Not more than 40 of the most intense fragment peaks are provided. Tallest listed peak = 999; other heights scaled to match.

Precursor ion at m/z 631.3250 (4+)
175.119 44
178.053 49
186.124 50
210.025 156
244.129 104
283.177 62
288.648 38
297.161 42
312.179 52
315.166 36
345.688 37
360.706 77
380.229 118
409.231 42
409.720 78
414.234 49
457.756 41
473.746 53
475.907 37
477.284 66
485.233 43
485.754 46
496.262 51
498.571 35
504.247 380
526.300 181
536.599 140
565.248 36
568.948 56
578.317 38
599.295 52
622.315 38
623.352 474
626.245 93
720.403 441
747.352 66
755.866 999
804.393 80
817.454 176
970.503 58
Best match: GRPQGPPQQGGHQQGPPPPPPGKPQ isolated at M+1 (fairly confident)
Modified residues: none
Chemical formula: C110H169N37O32
Calculated monoisotopic mass: 2520.2734 Da
Share of listed intensity explained: 84%
Protein match: Salivary acidic proline-rich phosphoprotein 1/2 (PRH1, P02810)
Position in protein: 123-147
Order not shown by the fragments: G1-G5, G10-H12, Q13-G15, P21-K23, P24-Q25
Annotated peaks: y2+ at 244.129 | y5+ at 526.300 | y6+ at 623.352 | y6++ at 312.179 | y7+ at 720.403 | y7++ at 360.706 | y8+ at 817.454 | y8++ at 409.231 | y9++ at 457.756 | b5+ at 496.262 | b6++ at 297.161 | b7++ at 345.688 | b8++ at 409.720 | b9++ at 473.746 | b12++ at 599.295 | b15++ at 755.866 | b15+++ at 504.247 | b16++ at 804.393 | b16+++ at 536.599 | b17+++ at 568.948 | b6-NH3++ at 288.648 | b15-NH3++ at 747.352 | int. GK at 186.124 | int. PGK at 283.177 | int. PPGK at 380.229 | int. PPPGK at 477.284

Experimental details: Sample species: Homo sapiens. Recorded for this sample: material: lung tissue; clinical group: lung adenocarcinoma tumor; method: nanoLC-MS/MS, Q Exactive Plus, data-dependent, label-free. Fragmentation method: HCD.